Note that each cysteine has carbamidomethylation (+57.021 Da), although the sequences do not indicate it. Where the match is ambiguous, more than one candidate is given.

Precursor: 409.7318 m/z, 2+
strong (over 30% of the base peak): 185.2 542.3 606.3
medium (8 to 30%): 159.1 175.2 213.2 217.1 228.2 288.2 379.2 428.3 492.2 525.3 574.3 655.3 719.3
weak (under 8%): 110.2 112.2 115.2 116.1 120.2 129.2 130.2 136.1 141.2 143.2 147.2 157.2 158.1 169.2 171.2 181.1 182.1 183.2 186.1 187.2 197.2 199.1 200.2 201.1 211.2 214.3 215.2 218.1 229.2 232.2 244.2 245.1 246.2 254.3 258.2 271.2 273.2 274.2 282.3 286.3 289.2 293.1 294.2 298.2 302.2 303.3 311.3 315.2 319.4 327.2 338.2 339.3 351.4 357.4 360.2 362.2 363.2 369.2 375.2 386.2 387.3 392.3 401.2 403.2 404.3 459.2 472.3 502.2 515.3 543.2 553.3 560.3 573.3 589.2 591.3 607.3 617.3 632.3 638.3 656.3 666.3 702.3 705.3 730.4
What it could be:
#1 VLNLM[Oxidation]GR	0.99
Calculated mass: 817.4480 Da; Precursor mass error: +1.3 ppm; Cleavages seen: 6 of 6; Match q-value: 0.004; Neutral mass: 817.449 Da; Order not shown by the fragments: none
Labelled peaks:
- 157.2: y1-H2O+
- 158.1: y1-NH3+
- 175.2: y1+
- 185.2: a2+
- 213.2: b2+
- 215.2: y2-NH3+
- 232.2: y2+
- 327.2: b3+
- 362.2: y3-NH3+
- 379.2: y3+
- 492.2: y4+
- 606.3: y5+
- 607.3: y5+ M+1
- 719.3: y6+

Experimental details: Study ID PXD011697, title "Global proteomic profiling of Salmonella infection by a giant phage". The sample is from Salmonella phage SPN3US. The study asks whether mass spectrometry can characterise the proteome of the giant Salmonella phage SPN3US during liquid infection of Salmonella Typhimurium. Cultures were infected with phage or mock-infected with buffer and sampled at several time points after infection. Whole-cell proteins were separated by SDS-PAGE and each lane was cut into slices for LC-MS/MS. Experimental condition: material: cells; medium: M9CA medium with glucose. Proteolysis: trypsin. MS used: Orbitrap Fusion Lumos. Fragment masses are of low resolution, good to about 0.5 m/z.